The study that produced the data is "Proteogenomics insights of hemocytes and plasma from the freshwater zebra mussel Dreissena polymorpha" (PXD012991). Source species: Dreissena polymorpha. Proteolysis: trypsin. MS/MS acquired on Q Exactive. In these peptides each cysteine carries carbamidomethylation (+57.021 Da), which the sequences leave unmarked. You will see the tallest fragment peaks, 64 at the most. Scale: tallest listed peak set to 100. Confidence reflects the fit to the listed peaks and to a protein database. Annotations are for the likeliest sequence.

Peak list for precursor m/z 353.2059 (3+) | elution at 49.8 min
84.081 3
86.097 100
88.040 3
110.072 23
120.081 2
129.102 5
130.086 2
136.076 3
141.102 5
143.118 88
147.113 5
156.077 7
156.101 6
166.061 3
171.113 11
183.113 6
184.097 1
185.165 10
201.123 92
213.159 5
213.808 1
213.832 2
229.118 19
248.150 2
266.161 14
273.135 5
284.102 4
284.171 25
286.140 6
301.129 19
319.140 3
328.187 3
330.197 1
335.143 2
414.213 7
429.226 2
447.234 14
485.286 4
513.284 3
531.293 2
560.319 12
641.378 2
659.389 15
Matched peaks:
y1 +K	147.11
y2 +H	284.17
y3 +Y	447.23
y4 +I	560.32
y5 +V	659.39
y5^2	330.20
b2 +GL	171.11
b3 +D	286.14
y1-H2O	129.10
y1-NH3	130.09
y2-H2O	266.16
y3-H2O	429.23
a2	143.12
internal IV-CO	185.17
internal LD-CO	201.12
internal IV	213.16
internal LD	229.12
internal YH-CO	273.14
internal YH	301.13
internal DIV	328.19
internal IYH	414.21
internal VIYH	513.28
Imm-K-NH3	84.08
Imm-L/I	86.10
Imm-D	88.04
Imm-H	110.07
Imm-Y	136.08
Leading candidate: GLDIVIYHK [confident]
Precursor mass error: -0.9 ppm; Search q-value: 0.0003; Taxon: Dreissena polymorpha; Stretches of unproven order: G1-L2